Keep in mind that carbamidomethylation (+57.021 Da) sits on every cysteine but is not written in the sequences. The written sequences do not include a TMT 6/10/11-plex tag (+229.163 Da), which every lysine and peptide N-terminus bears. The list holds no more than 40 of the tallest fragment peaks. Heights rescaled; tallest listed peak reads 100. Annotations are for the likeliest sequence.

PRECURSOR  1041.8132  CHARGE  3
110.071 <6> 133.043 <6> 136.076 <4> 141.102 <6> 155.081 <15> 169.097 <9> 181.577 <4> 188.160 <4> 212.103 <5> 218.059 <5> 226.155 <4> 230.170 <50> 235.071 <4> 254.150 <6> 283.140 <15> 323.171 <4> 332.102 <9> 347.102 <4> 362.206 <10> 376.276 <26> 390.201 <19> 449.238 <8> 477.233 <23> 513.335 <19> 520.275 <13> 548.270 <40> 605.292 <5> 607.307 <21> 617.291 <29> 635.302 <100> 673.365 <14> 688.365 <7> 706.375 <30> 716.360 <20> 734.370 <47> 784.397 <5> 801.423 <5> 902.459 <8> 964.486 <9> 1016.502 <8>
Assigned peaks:
imm H	110.07
imm C(cam)	133.04
imm Y	136.08
int(PA-CO)	141.10
int(PG)	155.08
int(PA)	169.10
int(NP)	212.10
int(CG)	218.06
whole tag	230.17
int(PGV)	254.15
int(PAN)	283.14
int(CGN)	332.10
int(CGE)	347.10
a(1)	362.21
y(1)	376.28
b(1)	390.20
a(2)	449.24
b(2)	477.23
y(2)	513.34
a(3)	520.28
b(3)	548.27
a(4)	607.31
b(4)-H2O	617.29
b(4)	635.30
y(3)	673.37
a(5)	706.38
b(5)-H2O	716.36
b(5)	734.37
y(4)-NH3	784.40
y(4)	801.42
b(7)	902.46
y(5)	964.49
b(8)	1016.50
Suggested sequence: CSASVPANPGVCGNCGENVYQCHK
Confidence: very high
Mods: only the fixed ones
Molecular formula: C122[13C]8H205N37[15N]2O42S4
Monoisotopic mass: 3122.4196 Da
Precursor mass error: -0.6 ppm
Backbone bonds with an ion: 12 of 23
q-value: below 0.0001
Source protein: E3 ubiquitin-protein ligase UBR4 (Ubr4, A2AN08)
Position in protein: 3660-3683
Protein's organism: Mus musculus
Precursor neutral mass: 3122.418 Da

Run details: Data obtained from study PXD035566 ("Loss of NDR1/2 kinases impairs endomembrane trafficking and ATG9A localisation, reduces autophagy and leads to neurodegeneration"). Taxon: Mus musculus. Conditions of this sample: strain: C57BL/6J background; material: hippocampus; time: postnatal day 20; extract: total proteome (phospho-enrichment flow-through), high-pH reversed-phase fraction; tmt mix: 5 control and 5 Ndr1/2 double knockout hippocampi; fraction: high-pH fraction 4. For digestion, trypsin was used. Peptides were fragmented with HCD and the spectra were recorded on Orbitrap Eclipse.